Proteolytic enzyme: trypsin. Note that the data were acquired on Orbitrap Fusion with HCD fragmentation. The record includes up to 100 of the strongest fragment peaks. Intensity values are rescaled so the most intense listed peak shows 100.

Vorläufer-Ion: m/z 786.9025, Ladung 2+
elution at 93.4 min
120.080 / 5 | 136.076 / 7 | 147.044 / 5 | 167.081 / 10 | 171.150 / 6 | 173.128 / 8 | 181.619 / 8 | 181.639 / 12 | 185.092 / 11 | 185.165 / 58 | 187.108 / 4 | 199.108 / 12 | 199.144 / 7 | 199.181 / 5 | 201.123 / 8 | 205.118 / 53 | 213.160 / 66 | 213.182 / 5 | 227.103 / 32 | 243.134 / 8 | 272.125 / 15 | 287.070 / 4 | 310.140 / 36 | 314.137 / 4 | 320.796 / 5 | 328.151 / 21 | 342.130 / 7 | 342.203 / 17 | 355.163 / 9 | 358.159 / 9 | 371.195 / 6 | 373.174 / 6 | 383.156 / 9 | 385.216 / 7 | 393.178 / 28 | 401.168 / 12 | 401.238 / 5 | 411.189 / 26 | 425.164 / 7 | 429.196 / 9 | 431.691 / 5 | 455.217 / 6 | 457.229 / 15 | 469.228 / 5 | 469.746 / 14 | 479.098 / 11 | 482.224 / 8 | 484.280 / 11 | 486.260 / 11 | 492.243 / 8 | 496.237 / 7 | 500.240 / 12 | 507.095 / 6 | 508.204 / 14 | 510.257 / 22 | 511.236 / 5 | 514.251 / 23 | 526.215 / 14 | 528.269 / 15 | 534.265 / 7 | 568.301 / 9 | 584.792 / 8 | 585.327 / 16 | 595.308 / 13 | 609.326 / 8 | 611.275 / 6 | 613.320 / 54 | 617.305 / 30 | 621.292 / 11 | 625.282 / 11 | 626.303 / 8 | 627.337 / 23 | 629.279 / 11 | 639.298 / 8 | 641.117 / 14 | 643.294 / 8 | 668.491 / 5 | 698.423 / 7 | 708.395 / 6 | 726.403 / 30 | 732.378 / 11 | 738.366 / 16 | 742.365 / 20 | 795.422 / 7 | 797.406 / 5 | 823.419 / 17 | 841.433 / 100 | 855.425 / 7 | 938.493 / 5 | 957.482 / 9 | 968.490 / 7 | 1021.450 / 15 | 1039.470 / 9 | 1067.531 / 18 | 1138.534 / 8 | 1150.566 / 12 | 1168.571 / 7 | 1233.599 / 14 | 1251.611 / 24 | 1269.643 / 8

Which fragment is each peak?
205.118 = y2 +VS; 732.378 = y7; 213.160 = b2 +VL; 342.203 = b3 +E; 457.229 = b4 +D; 514.251 = b5 +G; 613.320 = b6 +V; 726.403 = b7 +L; 841.433 = b8 +D; 938.493 = b9 +P; 1067.531 = b10 +E; 1168.571 = b11 +T; 187.108 = y2-H2O; 496.237 = b5-H2O; 595.308 = b6-H2O; 708.395 = b7-H2O; 823.419 = b8-H2O; 1150.566 = b11-H2O; 1251.611 = b12-H2O; 185.165 = a2; 486.260 = a5; 585.327 = a6; 171.150 = int(VV-CO); 173.128 = int(TV-CO); 199.108 = int(PE-CO); 199.144 = int(VV); 201.123 = int(TV); 227.103 = int(PE); 243.134 = int(LE); 272.125 = int(DGV); 310.140 = int(PET-H2O); 328.151 = int(PET); 342.130 = int(DPE); 358.159 = int(LED); 401.168 = int(EDGV); 401.238 = int(TTVV); 429.196 = int(PETT); 455.217 = int(LDPE); 528.269 = int(PETTV); 627.337 = int(PETTVV)

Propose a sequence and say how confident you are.
VLEDGVLDPETTVVS
Reliability: high, 99%
Could also be: none found

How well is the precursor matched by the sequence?
Calculated m/z 786.9038 implies an error of -1.6 ppm.

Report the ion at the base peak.
At m/z 841.433: b8, corresponding to the first 8 residues (VLEDGVLD), charge 1+.

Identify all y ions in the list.
y2 and y7.